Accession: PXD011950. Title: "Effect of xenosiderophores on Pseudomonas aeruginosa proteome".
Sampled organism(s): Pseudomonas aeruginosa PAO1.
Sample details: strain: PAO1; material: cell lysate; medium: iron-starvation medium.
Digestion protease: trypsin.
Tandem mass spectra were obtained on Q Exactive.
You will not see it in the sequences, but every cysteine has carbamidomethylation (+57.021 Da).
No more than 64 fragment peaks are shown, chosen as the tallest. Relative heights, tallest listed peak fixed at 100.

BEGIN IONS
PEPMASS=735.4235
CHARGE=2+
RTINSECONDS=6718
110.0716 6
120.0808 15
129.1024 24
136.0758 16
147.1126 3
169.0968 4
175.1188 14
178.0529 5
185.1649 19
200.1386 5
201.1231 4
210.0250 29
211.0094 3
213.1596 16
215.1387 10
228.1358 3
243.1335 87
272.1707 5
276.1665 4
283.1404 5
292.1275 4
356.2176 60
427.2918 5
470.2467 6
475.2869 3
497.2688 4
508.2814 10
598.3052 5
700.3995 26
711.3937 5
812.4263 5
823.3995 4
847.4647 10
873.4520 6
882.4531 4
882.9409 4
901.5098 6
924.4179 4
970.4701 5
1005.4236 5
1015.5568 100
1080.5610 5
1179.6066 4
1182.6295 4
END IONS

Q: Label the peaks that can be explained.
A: y1 147.1126, y5 475.2869, y7 700.3995, y8 847.4647, y10 1015.5568, y10^2 508.2814, b2 243.1335, b3 356.2176, y1-H2O 129.1024, a2 215.1387, int. PA 169.0968, int. LV-CO 185.1649, int. LV 213.1596, int. GIG 228.1358, int. PQTGI 497.2688, immonium F 120.0808

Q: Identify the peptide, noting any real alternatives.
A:
- IELVPAFPQTGIGK [99%]

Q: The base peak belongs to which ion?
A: The m/z 1015.5568 peak is y10, meaning the last 10 residues (PAFPQTGIGK), charge 1+.

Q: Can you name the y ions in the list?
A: y1, y5, y7, y8 and y10.